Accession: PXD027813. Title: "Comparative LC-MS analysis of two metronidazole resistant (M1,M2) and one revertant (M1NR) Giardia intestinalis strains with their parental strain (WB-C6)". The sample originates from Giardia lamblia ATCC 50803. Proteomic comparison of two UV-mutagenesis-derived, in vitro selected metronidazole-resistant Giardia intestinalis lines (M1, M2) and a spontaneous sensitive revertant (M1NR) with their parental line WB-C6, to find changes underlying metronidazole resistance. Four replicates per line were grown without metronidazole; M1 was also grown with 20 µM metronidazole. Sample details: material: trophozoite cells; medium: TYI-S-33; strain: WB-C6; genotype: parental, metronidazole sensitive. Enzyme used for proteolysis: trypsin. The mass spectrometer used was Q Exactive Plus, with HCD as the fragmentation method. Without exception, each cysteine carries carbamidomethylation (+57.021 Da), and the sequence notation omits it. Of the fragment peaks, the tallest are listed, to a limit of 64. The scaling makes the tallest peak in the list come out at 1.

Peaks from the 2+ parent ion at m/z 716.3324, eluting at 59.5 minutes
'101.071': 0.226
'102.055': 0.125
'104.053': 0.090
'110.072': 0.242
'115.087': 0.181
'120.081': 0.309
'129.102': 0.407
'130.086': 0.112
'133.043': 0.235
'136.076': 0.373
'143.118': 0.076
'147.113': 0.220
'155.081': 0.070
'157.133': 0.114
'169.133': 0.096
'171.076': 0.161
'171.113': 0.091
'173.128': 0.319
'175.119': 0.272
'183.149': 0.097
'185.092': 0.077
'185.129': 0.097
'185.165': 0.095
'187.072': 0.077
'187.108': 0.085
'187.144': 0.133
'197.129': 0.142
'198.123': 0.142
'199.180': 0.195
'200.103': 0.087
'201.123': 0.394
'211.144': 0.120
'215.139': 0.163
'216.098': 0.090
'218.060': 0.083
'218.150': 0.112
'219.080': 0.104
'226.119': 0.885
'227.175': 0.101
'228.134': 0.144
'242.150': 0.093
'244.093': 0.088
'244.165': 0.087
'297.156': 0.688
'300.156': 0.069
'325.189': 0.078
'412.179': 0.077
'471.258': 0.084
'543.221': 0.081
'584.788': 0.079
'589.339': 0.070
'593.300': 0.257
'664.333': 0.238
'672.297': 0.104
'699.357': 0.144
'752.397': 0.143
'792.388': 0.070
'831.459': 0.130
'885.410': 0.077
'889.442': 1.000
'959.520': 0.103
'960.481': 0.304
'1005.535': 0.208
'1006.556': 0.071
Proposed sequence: DMPQAPGAPSFDAK (prob. 99%)
Modified residues: none
Share of listed intensity explained: 49%
Bond coverage: 7 of 13
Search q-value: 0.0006
Source protein: Stress-induced-phosphoprotein 1 (GL50803_0027310, A8BX22)
Location: 204-217
Observed mass: 1430.650 Da
Marked peaks: 101.071 (immonium Q), 104.053 (immonium M), 120.081 (immonium F), 129.102 (y1-H2O), 130.086 (y1-NH3), 147.113 (y1), 201.123 (y2-NH3), 218.150 (y2), 219.080 (a2), 226.119 (internal APG), 297.156 (internal PQA), 543.221 (b5), 584.788 (y12-NH3²⁺), 593.300 (y12²⁺), 664.333 (y6), 792.388 (y8), 889.442 (y9), 960.481 (y10)